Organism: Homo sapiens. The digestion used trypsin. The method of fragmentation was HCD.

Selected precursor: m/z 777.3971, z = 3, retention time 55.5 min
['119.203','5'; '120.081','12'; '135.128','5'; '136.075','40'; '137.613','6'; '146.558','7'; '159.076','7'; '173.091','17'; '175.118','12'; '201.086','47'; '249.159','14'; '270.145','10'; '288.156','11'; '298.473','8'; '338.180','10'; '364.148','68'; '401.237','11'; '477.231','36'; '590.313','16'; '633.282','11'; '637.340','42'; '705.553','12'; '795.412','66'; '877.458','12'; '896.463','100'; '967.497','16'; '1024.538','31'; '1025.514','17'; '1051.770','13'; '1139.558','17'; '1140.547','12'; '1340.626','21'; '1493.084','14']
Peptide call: AEYILSSLISNN[Deamidated]GATGTWLYR (confidence 65%); AEYILSSLISNNGATGTWLYR picked at isotope +1 (confidence 15%); AEYILSSLISN[Deamidated]NGATGTWLYR (confidence 5%)
Protein's organism: Homo sapiens
Precursor neutral mass: 2329.169 Da
Fragment matches for the first candidate: 896.463: y7 | 364.148: b3 | 795.412: y6 | 201.086: b2 | 637.340: y4 | 136.075: Imm-Y | 477.231: b4 | 1340.626: y12 | 1139.558: y10 | 173.091: a2 | 590.313: b5 | 967.497: y8 | 175.118: y1 | 877.458: b8 | 288.156: internal LSS | 401.237: internal ILSS | 270.145: internal LSS-H2O | 338.180: y2 | 159.076: internal TG